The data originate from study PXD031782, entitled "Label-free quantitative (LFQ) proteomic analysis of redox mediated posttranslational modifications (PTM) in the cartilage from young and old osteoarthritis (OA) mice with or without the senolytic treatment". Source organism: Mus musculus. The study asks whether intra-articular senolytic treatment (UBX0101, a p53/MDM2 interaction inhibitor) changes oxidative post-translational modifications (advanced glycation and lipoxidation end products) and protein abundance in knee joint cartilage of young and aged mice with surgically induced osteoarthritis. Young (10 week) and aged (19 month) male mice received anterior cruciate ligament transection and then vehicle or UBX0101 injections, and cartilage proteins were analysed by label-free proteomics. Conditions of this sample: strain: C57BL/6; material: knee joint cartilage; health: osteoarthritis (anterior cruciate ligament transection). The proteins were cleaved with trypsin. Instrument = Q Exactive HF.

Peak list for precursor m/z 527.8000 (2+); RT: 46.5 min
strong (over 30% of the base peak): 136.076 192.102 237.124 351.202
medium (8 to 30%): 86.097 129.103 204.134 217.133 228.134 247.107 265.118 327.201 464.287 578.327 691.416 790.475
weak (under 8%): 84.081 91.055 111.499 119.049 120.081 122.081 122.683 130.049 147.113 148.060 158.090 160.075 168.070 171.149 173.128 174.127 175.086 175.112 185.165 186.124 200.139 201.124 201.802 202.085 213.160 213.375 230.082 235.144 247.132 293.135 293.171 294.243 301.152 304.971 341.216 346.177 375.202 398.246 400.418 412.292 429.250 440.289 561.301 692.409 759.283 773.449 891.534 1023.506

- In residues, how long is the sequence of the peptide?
  9 residues.

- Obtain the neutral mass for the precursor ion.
  From (m/z − 1.00728) × 2 we get 1053.585 Da.

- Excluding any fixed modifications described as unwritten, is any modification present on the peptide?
  Modifications to report: none.

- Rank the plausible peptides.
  {"YTVINLFGK": "99%"}

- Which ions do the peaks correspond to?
  84.081	K-NH3 immonium
86.097	L/I immonium
120.081	F immonium
129.103	y1-H2O
136.076	Y immonium
147.113	y1
173.128	int. TV-CO
185.165	int. VI-CO
186.124	y2-H2O
200.139	int. IN-CO
201.124	int. TV
204.134	y2
213.160	int. VI
228.134	int. IN
237.124	a2
247.107	b2-H2O
265.118	b2
327.201	int. VIN
341.216	int. INL
346.177	b3-H2O
351.202	y3
375.202	int. NLF
440.289	int. VINL
464.287	y4
561.301	y5-NH3
578.327	y5
691.416	y6
773.449	y7-NH3
790.475	y7
891.534	y8

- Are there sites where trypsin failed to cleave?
  No.